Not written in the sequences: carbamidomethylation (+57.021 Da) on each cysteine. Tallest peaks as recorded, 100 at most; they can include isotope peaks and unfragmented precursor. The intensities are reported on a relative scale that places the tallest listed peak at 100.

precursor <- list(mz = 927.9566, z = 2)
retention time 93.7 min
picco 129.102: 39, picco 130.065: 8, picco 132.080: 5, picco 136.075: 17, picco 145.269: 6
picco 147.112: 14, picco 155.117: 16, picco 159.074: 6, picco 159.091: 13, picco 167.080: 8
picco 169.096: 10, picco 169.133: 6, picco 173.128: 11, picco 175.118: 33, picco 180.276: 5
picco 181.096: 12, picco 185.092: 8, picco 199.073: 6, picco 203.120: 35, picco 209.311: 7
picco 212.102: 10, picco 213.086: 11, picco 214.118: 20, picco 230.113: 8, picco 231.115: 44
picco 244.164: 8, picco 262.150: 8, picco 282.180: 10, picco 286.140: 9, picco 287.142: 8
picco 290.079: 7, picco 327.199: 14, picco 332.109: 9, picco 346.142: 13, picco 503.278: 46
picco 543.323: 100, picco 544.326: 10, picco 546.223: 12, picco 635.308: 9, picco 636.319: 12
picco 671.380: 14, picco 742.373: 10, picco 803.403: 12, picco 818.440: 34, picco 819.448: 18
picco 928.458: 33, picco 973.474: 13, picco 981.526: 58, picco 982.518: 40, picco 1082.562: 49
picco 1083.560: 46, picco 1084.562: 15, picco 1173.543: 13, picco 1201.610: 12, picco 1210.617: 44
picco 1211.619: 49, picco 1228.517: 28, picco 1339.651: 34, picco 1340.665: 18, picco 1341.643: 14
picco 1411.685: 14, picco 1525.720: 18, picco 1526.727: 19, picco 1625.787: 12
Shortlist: {"VMVDAEQTYFQPAISR": "99%"}
Modified residues: none | Theoretical neutral mass: 1853.8982 Da | Bond coverage: 10 of 15 | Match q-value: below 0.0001 | Precursor neutral mass: 1853.899 Da
Fragment annotation:
136.075 imm Y
169.096 internal PA
175.118 y(1)
203.120 a(2)
212.102 internal QT-H2O
230.113 internal QT
231.115 b(2)
262.150 y(2)
282.180 internal PAI
286.140 internal VDA
346.142 internal MVD
543.323 y(5)
544.326 y(5) iso1
671.380 y(6)
818.440 y(7)
819.448 y(7) iso1
1082.562 y(9)
1083.560 y(9) iso1
1084.562 y(9) iso2
1210.617 y(10)
1211.619 y(10) iso1
1339.651 y(11)
1340.665 y(11) iso1
1525.720 y(13)
1526.727 y(13) iso1

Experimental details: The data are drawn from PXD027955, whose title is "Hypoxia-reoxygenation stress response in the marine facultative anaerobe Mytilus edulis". Organism: Mytilus edulis. Recorded for this sample: material: digestive gland mitochondria; extract: phosphoprotein enrichment; treatment: hypoxia-reoxygenation (10 min anoxia, 15 min reoxygenation). Digestion protease: trypsin. Tandem mass spectra were obtained on Q Exactive.